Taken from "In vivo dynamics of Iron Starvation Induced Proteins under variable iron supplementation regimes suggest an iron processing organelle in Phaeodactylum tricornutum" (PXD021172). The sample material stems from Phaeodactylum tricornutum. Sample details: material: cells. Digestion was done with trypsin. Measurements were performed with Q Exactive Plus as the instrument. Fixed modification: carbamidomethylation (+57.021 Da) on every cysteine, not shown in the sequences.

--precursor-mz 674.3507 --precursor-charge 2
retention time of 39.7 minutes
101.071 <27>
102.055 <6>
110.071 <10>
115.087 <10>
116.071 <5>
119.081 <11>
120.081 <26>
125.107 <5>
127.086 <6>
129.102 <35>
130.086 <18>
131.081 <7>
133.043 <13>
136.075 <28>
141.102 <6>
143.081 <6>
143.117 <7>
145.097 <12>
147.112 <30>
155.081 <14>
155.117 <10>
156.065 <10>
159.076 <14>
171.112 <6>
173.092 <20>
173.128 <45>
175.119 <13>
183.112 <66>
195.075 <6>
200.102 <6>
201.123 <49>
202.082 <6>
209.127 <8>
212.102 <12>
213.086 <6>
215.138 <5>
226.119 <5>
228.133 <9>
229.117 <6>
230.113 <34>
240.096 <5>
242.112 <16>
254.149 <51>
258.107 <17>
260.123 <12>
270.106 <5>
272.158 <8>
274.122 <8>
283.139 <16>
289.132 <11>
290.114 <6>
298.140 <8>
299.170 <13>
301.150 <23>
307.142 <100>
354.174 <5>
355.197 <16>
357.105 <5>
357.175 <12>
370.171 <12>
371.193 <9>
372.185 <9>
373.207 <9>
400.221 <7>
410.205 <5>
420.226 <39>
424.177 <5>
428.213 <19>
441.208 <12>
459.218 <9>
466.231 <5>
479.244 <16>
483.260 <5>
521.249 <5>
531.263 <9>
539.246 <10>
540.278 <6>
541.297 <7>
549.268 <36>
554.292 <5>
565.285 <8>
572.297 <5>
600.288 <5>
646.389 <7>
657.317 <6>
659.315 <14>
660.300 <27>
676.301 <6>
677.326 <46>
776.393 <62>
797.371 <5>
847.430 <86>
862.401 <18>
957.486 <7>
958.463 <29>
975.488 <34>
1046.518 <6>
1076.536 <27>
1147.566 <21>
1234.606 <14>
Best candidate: LSATQAVQEICK
Est. probability: 99%
Molecular formula: C56H98N16O20S; Theoretical neutral mass: 1346.6864 Da; Precursor error: +0.3 ppm; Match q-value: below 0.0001
Marked peaks: y1 at 147.112 | y2 at 307.142 | y3 at 420.226 | y4 at 549.268 | y5 at 677.326 | y6 at 776.393 | y7 at 847.430 | y8 at 975.488 | y9 at 1076.536 | y10 at 1147.566 | y11 at 1234.606 | b2 at 201.123 | b3 at 272.158 | b4 at 373.207 | b6 at 572.297 | y1-H2O at 129.102 | y1-NH3 at 130.086 | y2-H2O at 289.132 | y2-NH3 at 290.114 | y5-H2O at 659.315 | y5-NH3 at 660.300 | y8-H2O at 957.486 | y8-NH3 at 958.463 | y8-H2O^2 at 479.244 | y10-H2O^2 at 565.285 | b2-H2O at 183.112 | b3-H2O at 254.149 | b4-H2O at 355.197 | b6-H2O at 554.292 | a2 at 173.128 | internal SA-CO at 131.081 | internal AV-CO at 143.117 | internal AT-CO at 145.097 | internal AT-H2O at 155.081 | internal SA at 159.076 | internal AV at 171.112 | internal AT at 173.092 | internal QA at 200.102 | internal TQ-H2O at 212.102 | internal VQ at 228.133 | internal TQ at 230.113 | internal QE-H2O at 240.096 | internal SAT-H2O at 242.112 | internal QE at 258.107 | internal SAT at 260.123 | internal IC at 274.122 | internal ATQ-H2O at 283.139 | internal QAV at 299.170 | internal ATQ at 301.150 | internal VQE at 357.175 | internal QEI at 371.193 | internal ATQA at 372.185 | internal AVQE at 428.213 | imm(Q) at 101.071 | imm(E) at 102.055 | imm(C(cam)) at 133.043